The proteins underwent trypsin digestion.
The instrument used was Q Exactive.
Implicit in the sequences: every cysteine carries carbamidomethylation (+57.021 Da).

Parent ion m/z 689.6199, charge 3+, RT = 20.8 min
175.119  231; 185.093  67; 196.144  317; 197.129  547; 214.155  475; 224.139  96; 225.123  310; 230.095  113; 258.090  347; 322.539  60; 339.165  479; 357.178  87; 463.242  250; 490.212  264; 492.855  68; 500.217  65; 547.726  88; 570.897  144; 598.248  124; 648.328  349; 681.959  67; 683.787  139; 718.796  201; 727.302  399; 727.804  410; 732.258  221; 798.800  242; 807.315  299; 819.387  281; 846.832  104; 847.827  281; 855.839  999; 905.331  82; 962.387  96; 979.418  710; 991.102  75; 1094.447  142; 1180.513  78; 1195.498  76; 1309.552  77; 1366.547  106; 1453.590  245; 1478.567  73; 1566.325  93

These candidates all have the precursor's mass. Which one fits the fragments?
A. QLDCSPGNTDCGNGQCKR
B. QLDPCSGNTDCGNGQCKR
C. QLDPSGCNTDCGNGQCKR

B, sequence QLDPCSGNTDCGNGQCKR. b and y ion matches: 15 for A, 18 for B and 14 for C.

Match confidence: secure, 99%
Assignments:
175.119,y1
214.155,a2
224.139,b2-H2O
225.123,b2-NH3
230.095,internal-PC-CO
258.090,internal-PC
339.165,b3-H2O
357.178,b3
463.242,y3
490.212,y8++
547.726,y9++
570.897,y15+++
598.248,y10++
648.328,y5
683.787,y12++
718.796,y13-NH3++
727.302,y13++
727.804,y13++ 13C
798.800,y14-NH3++
807.315,y14++
819.387,y7
846.832,y15-H2O++
855.839,y15++
962.387,y8-NH3
979.418,y8
1094.447,y9
1195.498,y10
1309.552,y11
1366.547,y12
1453.590,y13